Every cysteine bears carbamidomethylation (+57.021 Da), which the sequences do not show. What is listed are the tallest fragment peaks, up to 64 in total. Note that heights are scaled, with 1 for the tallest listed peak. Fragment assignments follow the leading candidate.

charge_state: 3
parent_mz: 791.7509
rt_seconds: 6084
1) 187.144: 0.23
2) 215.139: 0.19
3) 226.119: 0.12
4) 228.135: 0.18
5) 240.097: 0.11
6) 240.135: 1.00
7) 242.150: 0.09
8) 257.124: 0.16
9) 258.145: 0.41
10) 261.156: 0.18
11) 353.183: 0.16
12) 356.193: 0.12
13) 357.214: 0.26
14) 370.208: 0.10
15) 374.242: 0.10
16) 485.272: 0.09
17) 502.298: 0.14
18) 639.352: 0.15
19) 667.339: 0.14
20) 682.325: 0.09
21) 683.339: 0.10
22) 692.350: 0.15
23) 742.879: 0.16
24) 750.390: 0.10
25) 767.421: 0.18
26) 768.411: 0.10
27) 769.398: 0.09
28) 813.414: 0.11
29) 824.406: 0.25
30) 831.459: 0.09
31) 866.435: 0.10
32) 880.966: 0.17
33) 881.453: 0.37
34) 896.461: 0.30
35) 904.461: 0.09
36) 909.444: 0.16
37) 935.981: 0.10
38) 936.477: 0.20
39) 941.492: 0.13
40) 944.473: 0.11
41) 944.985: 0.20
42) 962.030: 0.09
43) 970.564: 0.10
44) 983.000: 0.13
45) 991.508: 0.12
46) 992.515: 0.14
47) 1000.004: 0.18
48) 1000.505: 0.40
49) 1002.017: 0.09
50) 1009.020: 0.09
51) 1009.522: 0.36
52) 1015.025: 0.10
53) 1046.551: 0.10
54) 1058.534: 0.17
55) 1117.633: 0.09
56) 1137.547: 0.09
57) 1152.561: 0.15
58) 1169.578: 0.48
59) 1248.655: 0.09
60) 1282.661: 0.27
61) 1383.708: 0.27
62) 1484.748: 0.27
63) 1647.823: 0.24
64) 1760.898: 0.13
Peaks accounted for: 187.144 = internal TL-CO | 215.139 = internal TL | 228.135 = internal VQ | 240.135 = b2-H2O+ | 242.150 = internal QL | 257.124 = internal QQ | 258.145 = b2+ | 261.156 = y2+ | 356.193 = internal VQQ | 357.214 = b3+ | 370.208 = internal QQL | 374.242 = y3+ | 485.272 = b4+ | 502.298 = y4+ | 639.352 = y5+ | 683.339 = y11-H2O++ | 692.350 = y11++ | 742.879 = y12++ | 750.390 = y6-NH3+ | 767.421 = y6+ | 824.406 = y13++ | 880.966 = y14++ | 896.461 = y7+ | 935.981 = y15-H2O++ | 936.477 = b15++ | 944.985 = y15++ | 991.508 = b16-H2O++ | 992.515 = y8-NH3+ | 1000.004 = y16-H2O++ | 1000.505 = b16++ | 1009.020 = y16++ | 1009.522 = y8+ | 1058.534 = y17++ | 1152.561 = y9-NH3+ | 1169.578 = y9+ | 1282.661 = y10+ | 1383.708 = y11+ | 1484.748 = y12+ | 1647.823 = y13+ | 1760.898 = y14+
Ranking:
1. [Carbamyl]-TLVQQLYTTLCIEQHQLNK (confidence 0.90)
Mods: carbamylation on the N-terminus
Molecular formula: C103H169N29O33S
Calculated monoisotopic mass: 2372.2158 Da
Order taken from the database: T1-L2, N18-K19

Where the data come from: This sample is of Homo sapiens origin. Experimental condition: strain: U2OS; treatment: hydroxyurea; time: 24 h; extract: His10-SUMO-2 conjugate purification (denaturing). Peptides were generated by digestion with trypsin. Fragmentation mode: HCD.